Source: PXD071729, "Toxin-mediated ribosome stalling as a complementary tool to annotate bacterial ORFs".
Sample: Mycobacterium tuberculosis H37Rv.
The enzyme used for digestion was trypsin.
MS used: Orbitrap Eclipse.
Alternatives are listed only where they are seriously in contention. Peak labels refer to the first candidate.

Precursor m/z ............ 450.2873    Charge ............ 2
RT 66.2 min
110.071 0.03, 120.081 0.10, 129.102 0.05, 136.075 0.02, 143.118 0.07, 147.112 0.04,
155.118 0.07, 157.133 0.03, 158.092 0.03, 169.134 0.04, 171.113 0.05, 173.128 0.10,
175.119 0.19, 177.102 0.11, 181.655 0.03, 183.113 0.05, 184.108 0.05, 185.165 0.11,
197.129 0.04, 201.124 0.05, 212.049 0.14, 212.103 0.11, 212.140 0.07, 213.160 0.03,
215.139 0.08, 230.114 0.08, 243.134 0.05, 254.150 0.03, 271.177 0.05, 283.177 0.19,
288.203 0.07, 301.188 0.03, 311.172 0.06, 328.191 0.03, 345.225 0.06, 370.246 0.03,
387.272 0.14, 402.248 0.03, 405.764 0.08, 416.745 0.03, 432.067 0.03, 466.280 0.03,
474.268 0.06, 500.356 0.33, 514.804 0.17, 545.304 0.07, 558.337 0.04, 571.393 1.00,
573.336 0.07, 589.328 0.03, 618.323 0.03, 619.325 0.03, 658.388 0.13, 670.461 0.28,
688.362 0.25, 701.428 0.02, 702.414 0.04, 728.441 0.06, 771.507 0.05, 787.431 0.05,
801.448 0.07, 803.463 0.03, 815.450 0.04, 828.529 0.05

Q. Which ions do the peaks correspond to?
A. 143.12 (int(VA-CO)), 158.09 (y1-NH3+), 171.11 (int(VA)), 173.13 (int(TV-CO)), 175.12 (y1+), 183.11 (int(TV-H2O)), 185.17 (int(LV-CO)), 201.12 (int(TV)), 212.10 (b3-H2O+), 213.16 (int(LV)), 230.11 (b3+), 271.18 (y2-NH3+), 288.20 (y2+), 311.17 (b4-H2O+), 370.25 (y3-NH3+), 387.27 (y3+), 405.76 (y8-H2O++), 500.36 (y4+), 571.39 (y5+), 670.46 (y6+), 771.51 (y7+), 828.53 (y8+)

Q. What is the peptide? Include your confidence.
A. AGTVALVIR
Confidence: very strong, 99%
Alternatives: none in contention

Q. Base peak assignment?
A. The peak at m/z 571.393 comes from y5+, that is, the last 5 residues (ALVIR), charge 1+.

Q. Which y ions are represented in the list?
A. y1, y2, y3, y4, y5, y6, y7 and y8.

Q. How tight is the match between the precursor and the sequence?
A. The m/z should be 450.2873 in theory, so the error is +0.1 ppm.

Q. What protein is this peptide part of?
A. Ribosome maturation factor RimP (rimP, P9WH17), residues 125 to 133.